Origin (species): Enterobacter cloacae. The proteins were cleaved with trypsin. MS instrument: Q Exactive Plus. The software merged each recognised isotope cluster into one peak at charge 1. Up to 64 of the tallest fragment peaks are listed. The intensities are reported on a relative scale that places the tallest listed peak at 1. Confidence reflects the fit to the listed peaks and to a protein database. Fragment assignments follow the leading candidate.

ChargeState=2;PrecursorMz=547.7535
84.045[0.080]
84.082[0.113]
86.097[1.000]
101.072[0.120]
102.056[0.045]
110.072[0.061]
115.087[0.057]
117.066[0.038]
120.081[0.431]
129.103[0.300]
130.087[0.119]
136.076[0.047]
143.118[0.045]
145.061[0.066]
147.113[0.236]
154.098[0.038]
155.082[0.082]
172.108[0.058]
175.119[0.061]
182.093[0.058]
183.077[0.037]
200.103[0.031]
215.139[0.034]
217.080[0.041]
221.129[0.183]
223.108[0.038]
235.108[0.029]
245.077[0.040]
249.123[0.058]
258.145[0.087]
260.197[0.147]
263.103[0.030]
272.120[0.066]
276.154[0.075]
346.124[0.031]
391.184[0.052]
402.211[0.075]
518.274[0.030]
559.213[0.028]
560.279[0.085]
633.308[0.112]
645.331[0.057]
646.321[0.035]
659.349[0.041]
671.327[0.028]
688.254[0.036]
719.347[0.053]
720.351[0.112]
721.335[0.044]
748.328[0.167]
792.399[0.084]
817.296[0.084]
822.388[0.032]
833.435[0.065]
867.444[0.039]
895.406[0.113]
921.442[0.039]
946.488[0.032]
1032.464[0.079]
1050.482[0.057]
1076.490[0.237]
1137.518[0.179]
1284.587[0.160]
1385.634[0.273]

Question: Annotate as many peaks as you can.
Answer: 84.045 Imm-E-H2O, 84.082 Imm-K-NH3, 86.097 Imm-L/I, 101.072 a1, 102.056 Imm-E, 120.081 Imm-F, 129.103 y1-H2O, 130.087 y1-NH3, 147.113 y1, 172.108 a2, 182.093 b2-H2O, 183.077 b2-NH3, 200.103 b2, 217.080 internal-DE-CO, 235.108 internal-FD-CO, 245.077 internal-DE, 260.197 y2, 263.103 internal-FD, 559.213 b5-H2O, 633.308 y5, 688.254 b6-H2O, 817.296 b7-H2O, 895.406 y7

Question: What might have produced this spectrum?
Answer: QAFDDEELK
Estimated confidence: near certain

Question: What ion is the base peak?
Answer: mz=86.097; ion=Imm-L/I; description=the immonium ion of leucine or isoleucine

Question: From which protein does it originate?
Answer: Threonine synthase (thrC, A0A7H8UA91), residues 195 to 203 (not unique: other genes encoding it, 7).